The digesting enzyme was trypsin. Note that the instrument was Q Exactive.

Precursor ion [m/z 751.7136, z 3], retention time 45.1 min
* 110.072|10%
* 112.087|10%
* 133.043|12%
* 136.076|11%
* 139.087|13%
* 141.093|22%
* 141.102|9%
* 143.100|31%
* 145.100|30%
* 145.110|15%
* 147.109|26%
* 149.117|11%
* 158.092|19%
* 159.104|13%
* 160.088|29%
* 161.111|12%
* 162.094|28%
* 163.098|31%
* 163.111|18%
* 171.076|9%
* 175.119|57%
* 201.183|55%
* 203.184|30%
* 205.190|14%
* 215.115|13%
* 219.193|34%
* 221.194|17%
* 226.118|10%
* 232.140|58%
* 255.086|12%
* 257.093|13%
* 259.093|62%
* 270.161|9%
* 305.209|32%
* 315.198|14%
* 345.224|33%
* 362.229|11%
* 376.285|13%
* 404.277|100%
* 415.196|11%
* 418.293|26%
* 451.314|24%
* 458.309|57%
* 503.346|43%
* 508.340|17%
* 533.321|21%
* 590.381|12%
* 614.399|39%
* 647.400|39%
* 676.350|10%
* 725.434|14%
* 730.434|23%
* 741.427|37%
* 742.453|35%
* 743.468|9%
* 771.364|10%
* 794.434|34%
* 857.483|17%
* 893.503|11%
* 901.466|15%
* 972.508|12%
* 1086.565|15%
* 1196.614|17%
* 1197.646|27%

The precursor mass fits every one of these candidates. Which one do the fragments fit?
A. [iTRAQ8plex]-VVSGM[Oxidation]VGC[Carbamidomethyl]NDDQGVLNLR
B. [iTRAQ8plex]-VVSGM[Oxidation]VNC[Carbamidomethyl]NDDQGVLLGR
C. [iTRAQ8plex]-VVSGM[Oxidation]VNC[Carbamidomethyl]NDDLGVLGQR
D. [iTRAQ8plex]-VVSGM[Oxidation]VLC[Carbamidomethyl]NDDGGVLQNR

B

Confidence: high, 99%
Labelled peaks:
R-NH3 immonium: 112.087
C(cam) immonium: 133.043
y1-NH3: 158.092
y1: 175.119
y2-NH3: 215.115
y2: 232.140
y3: 345.224
a1: 376.285
b1: 404.277
y4: 458.309
b2: 503.346
b3: 590.381
y6: 614.399
b4: 647.400
y7-NH3: 725.434
b5-CH4SO: 730.434
y7: 742.453
b5: 794.434
y8: 857.483
b6: 893.503
y9: 972.508
y10: 1086.565